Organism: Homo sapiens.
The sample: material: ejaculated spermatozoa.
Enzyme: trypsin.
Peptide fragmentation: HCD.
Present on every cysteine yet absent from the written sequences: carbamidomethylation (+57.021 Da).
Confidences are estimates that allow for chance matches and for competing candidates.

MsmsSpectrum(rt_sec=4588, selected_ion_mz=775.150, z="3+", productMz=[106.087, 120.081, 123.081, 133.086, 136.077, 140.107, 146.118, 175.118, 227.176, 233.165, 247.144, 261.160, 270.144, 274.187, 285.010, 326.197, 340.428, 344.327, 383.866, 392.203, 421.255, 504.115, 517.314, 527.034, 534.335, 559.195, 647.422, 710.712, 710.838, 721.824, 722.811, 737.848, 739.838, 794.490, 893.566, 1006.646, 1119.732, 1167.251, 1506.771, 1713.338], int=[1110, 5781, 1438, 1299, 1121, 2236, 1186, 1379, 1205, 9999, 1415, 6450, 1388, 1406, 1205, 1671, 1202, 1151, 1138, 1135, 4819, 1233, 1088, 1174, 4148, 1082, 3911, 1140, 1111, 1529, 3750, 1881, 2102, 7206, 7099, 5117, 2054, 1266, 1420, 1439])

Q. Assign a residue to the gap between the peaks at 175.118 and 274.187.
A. Gap of 99.069 observed, consistent with residue mass 99.068 for valine (V).

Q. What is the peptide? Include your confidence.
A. FIMVTSVISLILLVFIIFVR (0.90)

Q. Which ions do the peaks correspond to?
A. 233.165 (a2); 794.490 (y6); 893.566 (y7); 261.160 (b2); 120.081 (imm(F)); 1006.646 (y8); 421.255 (y3); 534.335 (y4); 647.422 (y5); 1119.732 (y9); 247.144 (internal VF); 274.187 (y2); 175.118 (y1); 227.176 (internal LI); 392.203 (b3); 517.314 (y4-NH3)

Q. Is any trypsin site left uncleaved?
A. No missed cleavages.

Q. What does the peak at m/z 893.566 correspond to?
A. The peak at m/z 893.566 comes from y7, that is, the last 7 residues (VFIIFVR), charge 1+.

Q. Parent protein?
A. Solute carrier organic anion transporter family member 6A1 (SLCO6A1, Q86UG4), residues 457 to 476.

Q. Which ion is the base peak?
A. Peak m/z 233.165 -> a2: the first 2 residues (FI), charge 1+, minus CO.